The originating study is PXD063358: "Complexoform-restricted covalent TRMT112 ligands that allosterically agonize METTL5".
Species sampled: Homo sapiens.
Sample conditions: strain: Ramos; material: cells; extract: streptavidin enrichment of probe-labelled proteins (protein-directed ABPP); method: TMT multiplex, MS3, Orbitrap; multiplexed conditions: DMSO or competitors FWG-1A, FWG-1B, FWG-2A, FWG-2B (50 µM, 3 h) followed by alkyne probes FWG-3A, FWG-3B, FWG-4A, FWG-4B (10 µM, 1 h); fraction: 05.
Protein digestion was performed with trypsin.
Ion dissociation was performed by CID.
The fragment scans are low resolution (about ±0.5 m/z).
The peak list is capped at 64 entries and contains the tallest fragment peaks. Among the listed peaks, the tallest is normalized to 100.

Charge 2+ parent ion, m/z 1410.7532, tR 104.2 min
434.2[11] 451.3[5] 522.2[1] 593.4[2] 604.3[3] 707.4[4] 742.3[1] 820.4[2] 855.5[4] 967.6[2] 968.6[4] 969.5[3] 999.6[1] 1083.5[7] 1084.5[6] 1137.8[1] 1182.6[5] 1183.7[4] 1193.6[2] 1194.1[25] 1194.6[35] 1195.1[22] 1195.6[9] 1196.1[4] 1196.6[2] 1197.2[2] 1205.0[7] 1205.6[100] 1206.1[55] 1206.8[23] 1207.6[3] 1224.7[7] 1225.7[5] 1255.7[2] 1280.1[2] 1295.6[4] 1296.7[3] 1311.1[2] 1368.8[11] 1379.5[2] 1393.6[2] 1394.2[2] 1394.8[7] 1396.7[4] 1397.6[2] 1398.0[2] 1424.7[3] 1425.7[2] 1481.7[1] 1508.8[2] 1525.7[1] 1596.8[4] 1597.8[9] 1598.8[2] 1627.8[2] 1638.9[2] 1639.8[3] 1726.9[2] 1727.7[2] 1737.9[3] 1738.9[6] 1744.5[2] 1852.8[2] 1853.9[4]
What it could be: {"[TMTpro]-LGEHNIDVLEGN[Deamidated]EQFINAAK[TMTpro]": 0.95}
Elemental formula: C112[13C]14H200N28[15N]4O40 | Calculated monoisotopic mass: 2819.4951 Da | Precursor mass error: -1.1 ppm | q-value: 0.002 | Protein: Trypsin (P00761) | Protein positions: 58-77 | Stretches of unproven order: L1-E3, H4-N5, G11-N12, E13-Q14, F15-I16
Peak annotations:
434.2[11][y1-NH3] 451.3[5][y1] 522.2[1][?] 593.4[2][y3] 604.3[3][b3] 707.4[4][y4] 742.3[1][?] 820.4[2][?] 855.5[4][b5] 967.6[2][y6] 968.6[4][b6] 969.5[3][b6 iso1] 999.6[1][?] 1083.5[7][b7] 1084.5[6][?] 1137.8[1][?] 1182.6[5][b8] 1183.7[4][b8 iso1] 1193.6[2][?] 1194.1[25][?] 1194.6[35][?] 1195.1[22][?] 1195.6[9][?] 1196.1[4][?] 1196.6[2][?] 1197.2[2][?] 1205.0[7][?] 1205.6[100][?] 1206.1[55][?] 1206.8[23][?] 1207.6[3][?] 1224.7[7][y8] 1225.7[5][y8 iso1] 1255.7[2][?] 1280.1[2][?] 1295.6[4][b9] 1296.7[3][b9 iso1] 1311.1[2][?] 1368.8[11][?] 1379.5[2][?] 1393.6[2][?] 1394.2[2][?] 1394.8[7][?] 1396.7[4][?] 1397.6[2][?] 1398.0[2][?] 1424.7[3][b10] 1425.7[2][b10 iso1] 1481.7[1][?] 1508.8[2][?] 1525.7[1][?] 1596.8[4][b12] 1597.8[9][?] 1598.8[2][?] 1627.8[2][?] 1638.9[2][?] 1639.8[3][?] 1726.9[2][?] 1727.7[2][?] 1737.9[3][y13] 1738.9[6][?] 1744.5[2][?] 1852.8[2][?] 1853.9[4][b14]